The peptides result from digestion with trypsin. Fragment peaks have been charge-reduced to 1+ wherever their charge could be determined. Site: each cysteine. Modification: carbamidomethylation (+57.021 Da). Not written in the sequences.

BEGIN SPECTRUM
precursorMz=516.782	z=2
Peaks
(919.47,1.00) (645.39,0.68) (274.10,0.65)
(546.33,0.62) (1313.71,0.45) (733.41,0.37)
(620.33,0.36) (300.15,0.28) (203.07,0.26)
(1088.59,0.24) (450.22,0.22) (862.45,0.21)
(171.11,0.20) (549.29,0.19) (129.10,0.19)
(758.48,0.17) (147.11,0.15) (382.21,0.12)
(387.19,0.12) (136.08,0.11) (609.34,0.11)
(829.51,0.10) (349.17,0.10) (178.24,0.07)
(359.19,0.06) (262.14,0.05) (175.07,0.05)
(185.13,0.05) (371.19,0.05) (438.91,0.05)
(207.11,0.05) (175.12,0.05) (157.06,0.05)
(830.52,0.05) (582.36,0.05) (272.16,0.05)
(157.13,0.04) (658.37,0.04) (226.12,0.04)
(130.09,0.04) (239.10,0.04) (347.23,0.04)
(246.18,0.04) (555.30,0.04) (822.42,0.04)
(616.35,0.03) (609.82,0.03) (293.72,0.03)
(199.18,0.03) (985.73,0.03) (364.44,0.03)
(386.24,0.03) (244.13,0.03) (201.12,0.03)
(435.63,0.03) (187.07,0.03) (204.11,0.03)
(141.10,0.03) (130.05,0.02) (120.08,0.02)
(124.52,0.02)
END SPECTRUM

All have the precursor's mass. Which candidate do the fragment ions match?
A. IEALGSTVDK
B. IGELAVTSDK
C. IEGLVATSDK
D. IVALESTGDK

B: IGELAVTSDK.

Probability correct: 0.99
Explained peaks: 147.11: y(1), 262.14: y(2), 349.17: y(3), 450.22: y(4), 549.29: y(5), 620.33: y(6), 733.41: y(7), 862.45: y(8), 919.47: y(9), 171.11: b(2), 300.15: b(3), 129.10: y(1)-18, 130.09: y(1)-17, 244.13: y(2)-18, 272.16: a(3), 359.19: AVTS internal, 371.19: GELA internal